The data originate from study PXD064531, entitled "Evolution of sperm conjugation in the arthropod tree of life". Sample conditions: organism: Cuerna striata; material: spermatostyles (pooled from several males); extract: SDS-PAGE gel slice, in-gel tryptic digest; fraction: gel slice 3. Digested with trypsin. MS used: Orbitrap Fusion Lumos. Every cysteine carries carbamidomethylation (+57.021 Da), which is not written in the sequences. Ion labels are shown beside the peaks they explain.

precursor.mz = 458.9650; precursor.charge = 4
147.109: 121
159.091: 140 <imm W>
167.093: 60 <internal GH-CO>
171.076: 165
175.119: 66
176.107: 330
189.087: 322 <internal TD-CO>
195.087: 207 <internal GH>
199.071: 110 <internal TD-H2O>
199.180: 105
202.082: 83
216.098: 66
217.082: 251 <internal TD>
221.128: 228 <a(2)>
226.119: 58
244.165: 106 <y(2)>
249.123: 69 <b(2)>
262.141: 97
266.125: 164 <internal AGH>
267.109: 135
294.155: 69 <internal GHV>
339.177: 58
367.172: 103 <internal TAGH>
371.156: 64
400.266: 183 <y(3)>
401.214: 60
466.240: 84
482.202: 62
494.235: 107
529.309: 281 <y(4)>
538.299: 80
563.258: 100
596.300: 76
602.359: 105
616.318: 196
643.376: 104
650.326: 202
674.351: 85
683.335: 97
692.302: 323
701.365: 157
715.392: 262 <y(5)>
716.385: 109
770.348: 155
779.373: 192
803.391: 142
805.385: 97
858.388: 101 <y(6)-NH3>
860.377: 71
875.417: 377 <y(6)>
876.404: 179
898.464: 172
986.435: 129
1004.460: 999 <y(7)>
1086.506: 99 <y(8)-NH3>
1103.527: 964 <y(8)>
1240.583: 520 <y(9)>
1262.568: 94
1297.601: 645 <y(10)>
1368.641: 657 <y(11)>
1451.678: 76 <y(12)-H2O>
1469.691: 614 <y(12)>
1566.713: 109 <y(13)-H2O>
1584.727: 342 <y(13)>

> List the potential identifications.
* FTDTAGHVECWERPK (0.99)